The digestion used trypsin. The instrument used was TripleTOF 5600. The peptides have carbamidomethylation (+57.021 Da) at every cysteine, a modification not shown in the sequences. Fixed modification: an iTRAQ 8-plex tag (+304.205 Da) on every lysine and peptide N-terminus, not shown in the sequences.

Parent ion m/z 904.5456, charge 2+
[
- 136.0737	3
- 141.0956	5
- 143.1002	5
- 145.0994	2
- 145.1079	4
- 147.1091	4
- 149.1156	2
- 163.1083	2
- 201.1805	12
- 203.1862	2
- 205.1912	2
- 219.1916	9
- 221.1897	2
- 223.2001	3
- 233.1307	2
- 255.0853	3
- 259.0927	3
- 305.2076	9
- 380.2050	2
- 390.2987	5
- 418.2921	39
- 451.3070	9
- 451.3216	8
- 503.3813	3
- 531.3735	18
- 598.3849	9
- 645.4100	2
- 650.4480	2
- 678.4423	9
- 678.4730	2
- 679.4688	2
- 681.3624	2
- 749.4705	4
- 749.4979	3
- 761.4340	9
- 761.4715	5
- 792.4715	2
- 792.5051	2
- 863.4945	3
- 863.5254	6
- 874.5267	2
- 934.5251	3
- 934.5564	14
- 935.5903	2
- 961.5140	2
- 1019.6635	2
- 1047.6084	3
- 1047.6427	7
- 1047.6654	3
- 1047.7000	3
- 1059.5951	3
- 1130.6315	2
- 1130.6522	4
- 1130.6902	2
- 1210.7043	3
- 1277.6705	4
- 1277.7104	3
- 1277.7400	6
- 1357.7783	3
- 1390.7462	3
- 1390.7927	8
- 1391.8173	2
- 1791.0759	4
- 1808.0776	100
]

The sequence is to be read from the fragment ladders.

The precursor at m/z 904.5456, charge 2+, has a neutral mass of 1807.077 Da.

y-ion ladder, read starting at the C-terminus, from H2O plus a proton (19.018):
y1 451.3216: +432.3038 = K(+304.21)
y2 598.3849: +147.0633 = F
y3 761.4340: +163.0491 = Y
y4 874.5267: +113.0927 = L/I
y6 1059.5951: +185.0684 = a gap, perhaps A + N, or G + Q
y8 1277.7104: +218.1153 = a gap, perhaps A + F
y9 1390.7927: +113.0823 = L/I
Step from the last y ion to MH+: 417.29 = L/I with the terminal +304.21

We read the b series from the N-terminus, starting from a proton (1.007):
b1 418.2921: +417.2848 = L/I with the terminal +304.21
b2 531.3735: +113.0814 = L/I
b3 678.4423: +147.0688 = F
b4 749.4705: +71.0282 = A
b5 863.5254: +114.0549 = N
b6 934.5564: +71.0310 = A
b7 1047.6427: +113.0863 = L/I
b8 1210.7043: +163.0616 = Y
b9 1357.7783: +147.0740 = F
Mass difference, last b ion to MH+ minus H2O: 432.30 = K(+304.21)

Peptide matched to the spectrum: LIFANAIYFK, computed mass 1807.086 Da. Telling L from I takes more than these masses.

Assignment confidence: confident
Ion assignments:
y1	451.3216
y2	598.3849
y3	761.4340
y4	874.5267
y6	1059.5951
y7	1130.6522
y8	1277.7104
y9	1390.7927
b1	418.2921
b2	531.3735
b3	678.4423
b4	749.4705
b5	863.5254
b6	934.5564
b7	1047.6427
b8	1210.7043
b9	1357.7783
a1	390.2987
a2	503.3813
a3	650.4480
p	1808.0776
imm. Y	136.0737
cleaved tag	305.2076